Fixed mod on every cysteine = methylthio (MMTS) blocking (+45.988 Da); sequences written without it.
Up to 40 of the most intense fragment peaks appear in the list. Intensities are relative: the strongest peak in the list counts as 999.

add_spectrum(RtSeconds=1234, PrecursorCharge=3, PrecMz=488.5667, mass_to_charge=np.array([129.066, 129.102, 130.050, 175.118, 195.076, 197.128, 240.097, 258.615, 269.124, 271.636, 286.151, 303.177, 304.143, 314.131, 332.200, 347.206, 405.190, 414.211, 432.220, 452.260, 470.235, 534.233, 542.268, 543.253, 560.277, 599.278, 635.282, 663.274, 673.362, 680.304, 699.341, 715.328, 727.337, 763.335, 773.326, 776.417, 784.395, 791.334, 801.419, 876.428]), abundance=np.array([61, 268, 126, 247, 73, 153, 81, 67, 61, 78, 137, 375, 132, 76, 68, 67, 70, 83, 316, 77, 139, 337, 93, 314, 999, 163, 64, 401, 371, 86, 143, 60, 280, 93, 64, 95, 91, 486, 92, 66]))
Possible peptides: {"RM(ox)TEEQIQEQR": "99%"}
Modified residues: oxidation on M2; Chemical formula: C57H98N20O23S; Monoisotopic mass: 1462.6834 Da; Share of listed intensity explained: 78%; Cleavages seen: 9 of 10; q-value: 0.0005; Observed mass: 1462.678 Da
Peak identities: y1+ = 175.118 | b4-H2O++ = 258.615 | y4-H2O++ = 271.636 | y2-NH3+ = 286.151 | y2+ = 303.177 | b2+ = 304.143 | b3+ = 405.190 | y3-H2O+ = 414.211 | y3+ = 432.220 | b4-CH4SO+ = 470.235 | b4+ = 534.233 | y4-H2O+ = 542.268 | y4-NH3+ = 543.253 | y4+ = 560.277 | b5-CH4SO+ = 599.278 | a5+ = 635.282 | b5+ = 663.274 | y5+ = 673.362 | b6-CH4SO+ = 727.337 | a6+ = 763.335 | b6-H2O+ = 773.326 | y6-NH3+ = 784.395 | b6+ = 791.334 | y6+ = 801.419

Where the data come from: The biological material was derived from Marchantia polymorpha. Cleaved with trypsin. The instrument in this experiment was Orbitrap Exploris 480; ions were fragmented by HCD.